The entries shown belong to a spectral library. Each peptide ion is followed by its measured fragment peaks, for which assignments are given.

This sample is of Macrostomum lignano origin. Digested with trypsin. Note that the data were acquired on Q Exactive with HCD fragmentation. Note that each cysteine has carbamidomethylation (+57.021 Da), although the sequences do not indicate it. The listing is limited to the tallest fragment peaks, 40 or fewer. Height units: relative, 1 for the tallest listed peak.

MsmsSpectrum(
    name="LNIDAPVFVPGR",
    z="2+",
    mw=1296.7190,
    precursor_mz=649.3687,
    masses=np.array([103.022,104.108,120.081,122.081,129.102,134.993,136.076,143.118,162.004,167.020,169.086,171.113,175.119,183.113,184.073,197.129,200.140,201.124,208.846,211.108,221.129,228.134,240.134,244.166,272.160,284.197,312.167,321.131,329.193,414.198,428.262,463.788,575.330,632.319,771.452,842.489,926.568,957.516,1013.600,1070.601]),
    heights=np.array([0.149,0.575,0.249,0.733,0.227,0.306,0.127,0.293,0.131,0.452,0.135,0.624,0.257,0.219,0.883,0.144,0.208,0.226,0.193,0.176,0.542,0.998,0.128,0.379,0.142,0.166,0.128,0.157,0.518,0.127,0.134,0.348,0.183,0.146,1.000,0.379,0.401,0.416,0.159,0.167]),
    ann=["","","imm F","","","","","","","","","","y(1)+","","","","a(2)+","","","b(2)-NH3+","","b(2)+","","","","","y(3)-NH3+","","y(3)+","int(NIDA)","y(4)+","","y(5)+","","y(7)+","y(8)+","","y(9)+","","y(10)+"]
)
Match confidence: secure

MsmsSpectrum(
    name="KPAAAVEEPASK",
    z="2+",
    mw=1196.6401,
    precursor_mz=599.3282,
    masses=np.array([101.108,110.072,129.102,130.087,141.102,147.113,165.139,169.097,175.119,209.129,210.439,216.135,226.155,234.145,240.134,256.130,259.022,279.182,297.192,311.171,368.229,384.224,402.235,410.240,439.268,513.267,526.986,531.278,535.281,538.335,590.324,660.320,668.326,759.389,796.421,830.427,901.464,972.500,1069.554,1175.369]),
    heights=np.array([0.102,0.101,0.928,0.170,0.235,0.299,0.103,0.353,0.114,0.121,0.120,0.127,0.235,0.465,0.351,0.109,0.105,0.209,0.133,0.283,0.118,0.091,1.000,0.121,0.099,0.135,0.178,0.149,0.257,0.111,0.251,0.225,0.144,0.205,0.270,0.241,0.315,0.379,0.469,0.159]),
    ann=["a(1)+","","y(1)-H2O+","y(1)-NH3+","int(PA-CO)","y(1)+","","int(PA)","","b(2)-NH3+","","y(2)-H2O+","b(2)+","y(2)+","int(PAA)","int(PAS)","","b(3)-H2O+","b(3)+","int(PAAA)","b(4)+","y(4)-H2O+","y(4)+","int(PAAAV)","b(5)+","y(5)-H2O+","","y(5)+","y(11)++","b(6)+","parent-H2O++","y(6)+","","y(7)+","b(8)+","y(8)+","y(9)+","y(10)+","y(11)+",""]
)
Match confidence: secure

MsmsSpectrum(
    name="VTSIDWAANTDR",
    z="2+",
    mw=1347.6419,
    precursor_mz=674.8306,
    masses=np.array([101.072,104.071,104.108,110.072,118.999,120.081,122.082,128.107,129.102,134.994,136.076,145.032,147.113,159.092,167.020,173.129,175.119,177.004,183.113,184.073,186.087,195.015,201.124,208.938,209.030,210.025,225.025,244.165,252.135,270.145,297.029,316.150,415.035,505.235,576.274,647.311,833.391,948.418,1064.535,1148.534]),
    heights=np.array([0.149,0.149,0.358,0.162,0.146,0.282,0.569,0.213,0.714,0.529,0.366,1.000,0.160,0.155,0.424,0.934,0.668,0.744,0.281,0.528,0.136,0.168,0.567,0.461,0.223,0.138,0.135,0.137,0.254,0.581,0.994,0.139,0.196,0.133,0.396,0.578,0.618,0.738,0.226,0.355]),
    ann=["","","","","","","","","","","","","","imm W","","a(2)+","y(1)+","","b(2)-H2O+","","","","b(2)+","","","","","","","b(3)-H2O+","","int(SID)","","y(4)+","y(5)+","y(6)+","y(7)+","y(8)+","","y(10)+"]
)
Match confidence: secure

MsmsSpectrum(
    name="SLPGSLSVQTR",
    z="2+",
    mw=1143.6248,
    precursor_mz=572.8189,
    masses=np.array([101.071,102.055,110.072,120.081,127.087,129.102,136.076,141.102,155.082,159.092,166.087,169.097,173.092,173.129,175.119,183.113,201.123,224.103,229.154,242.114,284.139,309.191,316.128,327.202,329.149,355.176,404.224,463.755,472.762,484.217,502.229,503.294,590.327,703.404,752.179,787.359,790.443,815.350,847.464,944.519]),
    heights=np.array([0.097,0.122,0.097,0.881,0.177,0.235,1.000,0.214,0.448,0.289,0.342,0.190,0.084,0.921,0.223,0.077,0.151,0.171,0.107,0.333,0.141,0.082,0.108,0.147,0.079,0.090,0.113,0.094,0.449,0.085,0.115,0.080,0.476,0.148,0.102,0.088,0.281,0.175,0.505,0.314]),
    ann=["imm Q","","","","","","","","","","","","","a(2)+","y(1)+","b(2)-H2O+","b(2)+","int(PGS-H2O)","","int(PGS)","","","","","","","y(3)+","y(9)-H2O++","y(9)++","","","y(4)+","y(5)+","y(6)+","","","y(7)+","","y(8)+","y(9)+"]
)
Match confidence: secure